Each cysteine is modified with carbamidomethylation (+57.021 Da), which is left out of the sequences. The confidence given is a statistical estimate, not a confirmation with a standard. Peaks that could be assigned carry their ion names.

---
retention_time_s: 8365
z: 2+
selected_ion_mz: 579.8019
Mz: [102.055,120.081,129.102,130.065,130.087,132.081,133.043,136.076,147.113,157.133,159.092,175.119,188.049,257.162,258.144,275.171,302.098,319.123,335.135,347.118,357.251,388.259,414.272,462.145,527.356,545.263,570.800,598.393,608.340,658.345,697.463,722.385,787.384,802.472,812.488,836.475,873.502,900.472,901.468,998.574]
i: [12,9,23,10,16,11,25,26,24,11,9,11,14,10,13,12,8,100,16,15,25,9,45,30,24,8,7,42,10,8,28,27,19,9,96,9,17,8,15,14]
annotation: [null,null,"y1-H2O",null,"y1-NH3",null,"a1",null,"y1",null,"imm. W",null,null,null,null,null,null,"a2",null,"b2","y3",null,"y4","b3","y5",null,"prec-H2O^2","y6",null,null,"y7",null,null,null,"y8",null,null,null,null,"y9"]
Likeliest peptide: CWDVALGPLK (prob. 99%)
Mods: only the fixed ones
Theoretical neutral mass: 1157.5903 Da
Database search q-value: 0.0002
Source protein: ER membrane protein complex subunit 4 (emc4, Q6P011)
Location: 75-84
Precursor neutral mass: 1157.589 Da
Stretches of unproven order: P8-L9

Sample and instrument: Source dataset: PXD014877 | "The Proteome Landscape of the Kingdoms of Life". The sample: organism: Gallus gallus; fraction: high-pH fraction 7. Proteolysis: trypsin. Instrument: Q Exactive; fragmentation: HCD.